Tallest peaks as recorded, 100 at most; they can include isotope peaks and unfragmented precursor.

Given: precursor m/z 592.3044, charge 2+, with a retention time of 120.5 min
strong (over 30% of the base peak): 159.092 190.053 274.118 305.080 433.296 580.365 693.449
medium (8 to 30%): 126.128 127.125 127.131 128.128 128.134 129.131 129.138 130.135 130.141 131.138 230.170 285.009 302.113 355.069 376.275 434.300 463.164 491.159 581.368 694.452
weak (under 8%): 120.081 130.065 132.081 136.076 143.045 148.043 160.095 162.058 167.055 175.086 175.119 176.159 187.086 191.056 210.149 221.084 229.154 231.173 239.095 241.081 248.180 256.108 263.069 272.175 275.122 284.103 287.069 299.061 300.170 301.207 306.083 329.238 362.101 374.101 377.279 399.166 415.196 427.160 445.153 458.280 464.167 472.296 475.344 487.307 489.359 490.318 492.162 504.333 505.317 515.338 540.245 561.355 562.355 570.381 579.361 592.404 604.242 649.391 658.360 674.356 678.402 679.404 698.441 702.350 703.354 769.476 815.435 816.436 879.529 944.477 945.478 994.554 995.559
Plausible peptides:
#1 (ac)-M(ox)DWLFGK(tmt) (0.99)
Modifications: acetylation on the N-terminus, oxidation on M1 and a TMT 6/10/11-plex tag on K7
Molecular formula: C53[13C]4H83N10[15N]O14S
Calculated monoisotopic mass: 1182.5946 Da
Intensity explained: 82%
Backbone bonds with an ion: 6 of 6
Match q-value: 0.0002
Labelled peaks: imm. F = 120.081 | reporter = 126.128 | reporter = 127.125 | reporter = 127.131 | reporter = 128.128 | reporter = 128.134 | reporter = 129.131 | reporter = 129.138 | reporter = 130.135 | reporter = 130.141 | reporter = 131.138 | imm. W = 159.092 | imm. W 13C = 160.095 | a1 = 162.058 | b1 = 190.053 | b1 13C = 191.056 | cleaved tag = 230.170 | cleaved tag 13C = 231.173 | b2-CH4SO = 241.081 | int WL-CO = 272.175 | int DW-CO = 274.118 | int DW-CO 13C = 275.122 | b2-H2O = 287.069 | int WL = 300.170 | int DW = 302.113 | b2 = 305.080 | b2 13C = 306.083 | y1 = 376.275 | y1 13C = 377.279 | int DWL = 415.196 | b3-CH4SO = 427.160 | y2 = 433.296 | y2 13C = 434.300 | a3 = 463.164 | a3 13C = 464.167 | b3 = 491.159 | b3 13C = 492.162 | b4-CH4SO = 540.245 | y3-H2O = 562.355 | y3 = 580.365 | y3 13C = 581.368 | b4 = 604.242 | y4 = 693.449 | y4 13C = 694.452 | y5 = 879.529 | y6 = 994.554 | y6 13C = 995.559

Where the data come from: The biological material was derived from Drosophila melanogaster. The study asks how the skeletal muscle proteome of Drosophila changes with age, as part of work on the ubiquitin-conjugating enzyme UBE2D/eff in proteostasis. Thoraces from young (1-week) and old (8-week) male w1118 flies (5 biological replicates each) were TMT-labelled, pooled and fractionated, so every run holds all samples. The sample: run type: fraction series; strain: w1118; material: thorax (skeletal muscle), male; mixed conditions: age 1 week and 8 weeks; fraction: 8. The digestion used trypsin. Mass spectrometer Orbitrap Fusion, fragmentation HCD.